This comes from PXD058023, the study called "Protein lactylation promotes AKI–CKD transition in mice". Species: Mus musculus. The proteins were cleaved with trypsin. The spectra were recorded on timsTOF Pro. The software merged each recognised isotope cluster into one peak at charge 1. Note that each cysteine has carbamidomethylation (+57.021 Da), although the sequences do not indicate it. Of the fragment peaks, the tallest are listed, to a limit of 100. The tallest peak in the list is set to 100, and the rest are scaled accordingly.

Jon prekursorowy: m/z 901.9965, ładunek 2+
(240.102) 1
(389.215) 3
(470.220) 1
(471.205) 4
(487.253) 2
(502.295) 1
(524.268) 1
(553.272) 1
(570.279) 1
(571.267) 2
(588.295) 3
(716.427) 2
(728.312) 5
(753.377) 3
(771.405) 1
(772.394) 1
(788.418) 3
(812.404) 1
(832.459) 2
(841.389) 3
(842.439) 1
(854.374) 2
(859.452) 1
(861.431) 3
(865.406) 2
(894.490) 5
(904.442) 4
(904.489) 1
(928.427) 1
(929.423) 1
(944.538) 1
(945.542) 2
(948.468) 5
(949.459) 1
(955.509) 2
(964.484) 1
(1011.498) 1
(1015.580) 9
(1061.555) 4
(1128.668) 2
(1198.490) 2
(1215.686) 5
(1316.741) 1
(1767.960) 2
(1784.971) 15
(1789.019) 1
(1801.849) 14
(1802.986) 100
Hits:
1. QTGK(lac)TSIAIDTIINQK (0.85)
Modifications: lactylation on K4; Chemical formula: C77H135N21O28; Calculated mass: 1801.9785 Da; Share of listed intensity explained: 60%; Bond coverage: 8 of 15; Protein: ATP synthase F(1) complex subunit alpha, mitochondrial (Atp5f1a, Q03265); Species: Mus musculus; Measured neutral mass: 1801.978 Da
Ions assigned: 1802.99: p | 1015.58: y9 | 1215.69: y11 | 588.30: b5 | 788.42: b7 | 389.22: y3 | 571.27: b5-NH3 | 1128.67: y10 | 955.51: b9-NH3 | 716.43: y6 | 487.25: b4 | 502.30: y4 | 859.45: b8 | 944.54: y8 | 1316.74: y12 | 842.44: b8-NH3 | 570.28: b5-H2O | 470.22: b4-NH3